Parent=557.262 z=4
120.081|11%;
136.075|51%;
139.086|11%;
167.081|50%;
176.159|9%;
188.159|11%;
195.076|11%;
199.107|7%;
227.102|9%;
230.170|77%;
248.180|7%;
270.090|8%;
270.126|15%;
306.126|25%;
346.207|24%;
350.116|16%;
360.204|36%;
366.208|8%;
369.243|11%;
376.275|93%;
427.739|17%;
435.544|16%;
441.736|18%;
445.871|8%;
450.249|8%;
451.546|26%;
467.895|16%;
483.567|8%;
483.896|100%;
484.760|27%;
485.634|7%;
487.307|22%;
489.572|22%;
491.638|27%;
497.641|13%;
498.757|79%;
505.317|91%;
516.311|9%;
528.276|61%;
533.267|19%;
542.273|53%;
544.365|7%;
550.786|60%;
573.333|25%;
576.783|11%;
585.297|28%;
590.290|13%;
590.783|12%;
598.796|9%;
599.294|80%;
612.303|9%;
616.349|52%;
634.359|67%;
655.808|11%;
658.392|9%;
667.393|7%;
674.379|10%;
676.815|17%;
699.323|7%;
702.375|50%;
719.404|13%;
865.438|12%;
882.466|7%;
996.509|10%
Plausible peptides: {"[+229.1629]-RFGEYNSNMS[+79.9663]PEEK[+229.1629]": "70%", "[+229.1629]-RFGEYNS[+79.9663]NMSPEEK[+229.1629]": "25%"}
Protein's organism: Homo sapiens
Observed mass: 2225.019 Da
Matched peaks (best match):
- 376.28: y1+
- 505.32: y2+
- 599.29: b8++
- 498.76: b6++
- 230.17: tag ion
- 634.36: y3+
- 542.27: b7++
- 616.35: y3-H2O+
- 136.08: imm. Y
- 702.38: b4-NH3+
- 360.20: b4++
- 573.33: b3-NH3+
- 487.31: y2-H2O+
- 533.27: b7-H2O++
- 441.74: b5++
- 719.40: b4+
- 590.29: b8-H2O++
- 865.44: b5-NH3+
- 590.78: b8-NH3++
- 120.08: imm. F
- 655.81: b9-H2O++
- 996.51: b6+
- 516.31: b2-NH3+
- 227.10: PE internal
- 366.21: y4++
- 699.32: b10-H3PO4++
- 882.47: b5+
- 199.11: PE-CO internal

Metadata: Organism: Homo sapiens. Sample details: material: biliary tract cancer cells; strain: KKU-100; time: 30 min; extract: Fe(III)-IMAC phosphopeptide enrichment. Digestion was done with trypsin. MS/MS acquired on Q Exactive.